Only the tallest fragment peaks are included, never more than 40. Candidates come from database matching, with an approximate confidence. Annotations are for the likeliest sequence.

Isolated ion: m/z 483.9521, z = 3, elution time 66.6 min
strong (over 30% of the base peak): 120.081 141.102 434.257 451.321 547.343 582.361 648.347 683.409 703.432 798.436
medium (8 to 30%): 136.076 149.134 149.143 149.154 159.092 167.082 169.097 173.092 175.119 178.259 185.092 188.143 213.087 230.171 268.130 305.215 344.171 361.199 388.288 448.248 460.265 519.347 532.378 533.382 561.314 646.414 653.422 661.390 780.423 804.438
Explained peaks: 159.09 imm(W), 175.12 y1, 305.22 intact tag, 344.17 y2-NH3, 361.20 y2, 434.26 b1, 460.27 y3, 519.35 a2, 547.34 b2, 561.31 y4, 646.41 b3, 648.35 y5, 703.43 b4, 804.44 y7
Match: (tmtpro)-EIVGVSTVWR [almost certain]
Monoisotopic mass: 1448.8312 Da
Backbone bonds with an ion: 9 of 9
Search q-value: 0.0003
Neutral mass: 1448.834 Da

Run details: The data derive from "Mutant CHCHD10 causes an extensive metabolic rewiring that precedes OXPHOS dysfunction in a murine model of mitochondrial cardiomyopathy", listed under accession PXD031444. Origin (species): Mus musculus. Conditions of this sample: material: heart. Enzyme: trypsin. Fragmentation by HCD; spectra measured on Orbitrap Fusion Lumos.